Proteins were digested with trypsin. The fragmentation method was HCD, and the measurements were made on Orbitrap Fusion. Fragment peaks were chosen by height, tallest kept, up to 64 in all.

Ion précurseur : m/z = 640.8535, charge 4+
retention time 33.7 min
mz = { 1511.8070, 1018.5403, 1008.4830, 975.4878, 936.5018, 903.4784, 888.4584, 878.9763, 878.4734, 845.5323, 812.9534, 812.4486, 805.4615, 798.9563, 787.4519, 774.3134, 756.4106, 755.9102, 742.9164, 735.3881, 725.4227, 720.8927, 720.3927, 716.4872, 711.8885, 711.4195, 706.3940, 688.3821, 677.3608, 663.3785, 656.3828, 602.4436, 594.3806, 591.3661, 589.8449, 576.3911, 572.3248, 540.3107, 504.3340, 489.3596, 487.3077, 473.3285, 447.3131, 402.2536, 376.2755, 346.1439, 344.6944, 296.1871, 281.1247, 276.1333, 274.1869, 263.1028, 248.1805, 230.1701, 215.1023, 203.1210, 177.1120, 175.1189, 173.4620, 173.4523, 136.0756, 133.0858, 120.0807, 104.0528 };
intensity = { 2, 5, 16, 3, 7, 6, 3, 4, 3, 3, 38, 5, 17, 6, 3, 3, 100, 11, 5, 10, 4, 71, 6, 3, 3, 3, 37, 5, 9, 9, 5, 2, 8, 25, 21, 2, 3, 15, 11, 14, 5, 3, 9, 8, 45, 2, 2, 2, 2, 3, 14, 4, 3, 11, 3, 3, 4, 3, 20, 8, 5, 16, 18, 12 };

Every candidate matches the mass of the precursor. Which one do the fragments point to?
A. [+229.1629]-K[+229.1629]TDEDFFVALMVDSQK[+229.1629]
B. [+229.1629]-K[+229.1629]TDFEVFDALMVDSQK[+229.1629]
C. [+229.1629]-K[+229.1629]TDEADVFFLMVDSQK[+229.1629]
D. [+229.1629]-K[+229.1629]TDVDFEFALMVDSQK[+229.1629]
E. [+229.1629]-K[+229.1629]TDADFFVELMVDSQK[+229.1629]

Answer: B

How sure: 0.99
Ion assignments: y1 = 376.2755, y2 = 504.3340, y3 = 591.3661, y3++ = 296.1871, y4 = 706.3940, y5 = 805.4615, y6 = 936.5018, b3++ = 402.2536, b5++ = 540.3107, b6++ = 589.8449, b7++ = 663.3785, b8++ = 720.8927, b9 = 1511.8070, b9++ = 756.4106, b10++ = 812.9534, b11++ = 878.4734, y2-NH3 = 487.3077, y4-H2O = 688.3821, y4-H2O++ = 344.6944, y5-H2O = 787.4519, b8-H2O++ = 711.8885, VD internal = 215.1023, DF internal = 263.1028, MVD internal = 346.1439, M immonium = 104.0528, F immonium = 120.0807, whole tag = 230.1701, b11++ 13C = 878.9763